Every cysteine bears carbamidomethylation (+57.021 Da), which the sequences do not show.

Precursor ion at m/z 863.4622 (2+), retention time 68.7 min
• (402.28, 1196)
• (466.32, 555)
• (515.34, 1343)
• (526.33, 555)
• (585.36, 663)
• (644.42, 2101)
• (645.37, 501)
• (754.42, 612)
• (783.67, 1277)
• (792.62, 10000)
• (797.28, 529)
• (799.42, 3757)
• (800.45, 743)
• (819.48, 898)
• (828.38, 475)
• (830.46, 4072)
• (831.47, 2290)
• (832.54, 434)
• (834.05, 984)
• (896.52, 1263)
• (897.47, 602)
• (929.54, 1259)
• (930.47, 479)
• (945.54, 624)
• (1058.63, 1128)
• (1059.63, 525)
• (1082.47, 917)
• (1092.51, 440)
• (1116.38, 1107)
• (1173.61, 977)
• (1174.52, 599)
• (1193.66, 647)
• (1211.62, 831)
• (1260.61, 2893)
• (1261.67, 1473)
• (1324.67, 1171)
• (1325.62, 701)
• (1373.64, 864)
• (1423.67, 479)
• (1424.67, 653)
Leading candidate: AAPLLSDEVWEIVQR [99%]
Mods: none
Elemental formula: C78H124N20O24
Intensity explained: 77%
Taxon: Trypanosoma cruzi
Residues the ladder does not order: P3-L4, Q14-R15
Ion assignments: 792.62 -> y13(2+); 830.46 -> y6; 1260.61 -> y10; 831.47 -> y6 13C; 644.42 -> y5; 1261.67 -> y10 13C; 515.34 -> y4; 783.67 -> y13-H2O(2+); 896.52 -> b9; 929.54 -> y7; 402.28 -> y3; 1324.67 -> b12; 1058.63 -> y8; 1173.61 -> y9; 1082.47 -> b10; 1373.64 -> y11; 1211.62 -> b11; 1325.62 -> b12 13C; 1193.66 -> b11-H2O; 897.47 -> b9 13C; 1174.52 -> y9 13C; 466.32 -> b5; 797.28 -> b8; 1059.63 -> y8 13C; 645.37 -> y5 13C; 930.47 -> y7 13C; 1423.67 -> b13

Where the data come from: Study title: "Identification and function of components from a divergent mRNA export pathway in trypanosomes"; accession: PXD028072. Sample species: Trypanosoma cruzi Dm28c. Protein digestion was performed with trypsin. Instrument | LTQ Orbitrap XL ETD. Expect fragment mass errors of up to 0.5 m/z.